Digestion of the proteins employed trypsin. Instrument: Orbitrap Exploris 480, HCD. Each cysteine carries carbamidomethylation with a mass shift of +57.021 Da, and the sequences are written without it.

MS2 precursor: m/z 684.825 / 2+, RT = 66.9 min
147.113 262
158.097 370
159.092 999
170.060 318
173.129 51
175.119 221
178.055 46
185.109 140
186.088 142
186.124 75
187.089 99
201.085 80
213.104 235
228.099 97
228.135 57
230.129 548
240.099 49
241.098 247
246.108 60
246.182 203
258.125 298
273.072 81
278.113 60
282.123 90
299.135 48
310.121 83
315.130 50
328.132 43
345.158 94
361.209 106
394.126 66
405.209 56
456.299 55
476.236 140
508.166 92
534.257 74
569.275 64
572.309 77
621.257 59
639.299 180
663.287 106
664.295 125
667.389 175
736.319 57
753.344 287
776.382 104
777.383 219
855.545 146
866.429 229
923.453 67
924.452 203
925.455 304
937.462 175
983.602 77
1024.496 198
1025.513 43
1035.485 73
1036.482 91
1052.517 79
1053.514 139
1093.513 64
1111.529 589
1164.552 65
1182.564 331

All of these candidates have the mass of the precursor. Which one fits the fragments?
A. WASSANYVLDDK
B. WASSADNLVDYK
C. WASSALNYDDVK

Candidate C, WASSALNYDDVK. Matches (b and y ions) = 8 for A, 8 for B and 13 for C.

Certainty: 99%
Annotation:
147.113,y1
246.182,y2
361.209,y3
476.236,y4
639.299,y5
753.344,y6
866.429,y7
937.462,y8
1024.496,y9
1111.529,y10
1182.564,y11
258.125,b2
345.158,b3
736.319,y6-NH3
1093.513,y10-H2O
1164.552,y11-H2O
230.129,a2
228.099,int(ASS-H2O)
228.135,int(LN)
246.108,int(ASS)
278.113,int(NY)
394.126,int(YDD)
508.166,int(NYDD)
159.092,imm(W)
Probable co-eluting peptide: GGAEQFLEETER, charge 2, m/z 683.32; its peaks: y1 175.119, b3 186.088, b4 315.130, y3 405.209, y6 776.382, y7 923.453